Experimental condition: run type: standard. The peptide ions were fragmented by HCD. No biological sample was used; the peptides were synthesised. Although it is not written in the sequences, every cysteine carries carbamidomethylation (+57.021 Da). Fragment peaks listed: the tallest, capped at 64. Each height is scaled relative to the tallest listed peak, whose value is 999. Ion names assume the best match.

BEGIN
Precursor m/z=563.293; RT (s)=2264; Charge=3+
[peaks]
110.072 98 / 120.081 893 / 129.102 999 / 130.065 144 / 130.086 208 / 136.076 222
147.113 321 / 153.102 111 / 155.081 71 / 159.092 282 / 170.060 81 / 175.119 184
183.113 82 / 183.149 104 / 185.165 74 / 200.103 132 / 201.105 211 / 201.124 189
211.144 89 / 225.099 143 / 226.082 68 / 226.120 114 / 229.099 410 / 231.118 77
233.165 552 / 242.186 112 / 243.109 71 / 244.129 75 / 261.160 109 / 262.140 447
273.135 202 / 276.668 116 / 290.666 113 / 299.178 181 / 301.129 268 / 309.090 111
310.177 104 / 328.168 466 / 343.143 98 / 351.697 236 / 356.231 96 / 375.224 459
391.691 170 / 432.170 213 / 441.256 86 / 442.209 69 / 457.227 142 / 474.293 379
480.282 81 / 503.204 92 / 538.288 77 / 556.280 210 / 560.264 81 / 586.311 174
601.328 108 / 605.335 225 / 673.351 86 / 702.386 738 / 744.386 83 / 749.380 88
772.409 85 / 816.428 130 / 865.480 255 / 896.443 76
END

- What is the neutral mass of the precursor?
  1686.857 Da, obtained as 3 × (m/z − 1.00728).

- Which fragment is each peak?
    147.113 y1
  262.140 y2
  375.224 y3
  474.293 y4
  605.335 y5
  702.386 y6
  351.697 y6(2+)
  816.428 y7
  242.186 b2
  356.231 b3
  673.351 b5
  744.386 b6
  129.102 y1-H2O
  130.086 y1-NH3
  244.129 y2-H2O
  328.168 internal-PMV
  343.143 internal-NPM
  432.170 internal-NWM
  441.256 internal-PMVL
  442.209 internal-NPMV
  503.204 internal-NWMA
  556.280 internal-PMVLD
  560.264 internal-KNWM
  159.092 immonium W

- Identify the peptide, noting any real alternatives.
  {"IKNWMAQNPMVLDK": "confident, 99%"}

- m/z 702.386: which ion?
  Peak at m/z 702.386, assigned y6: the last 6 residues (PMVLDK), charge 1+.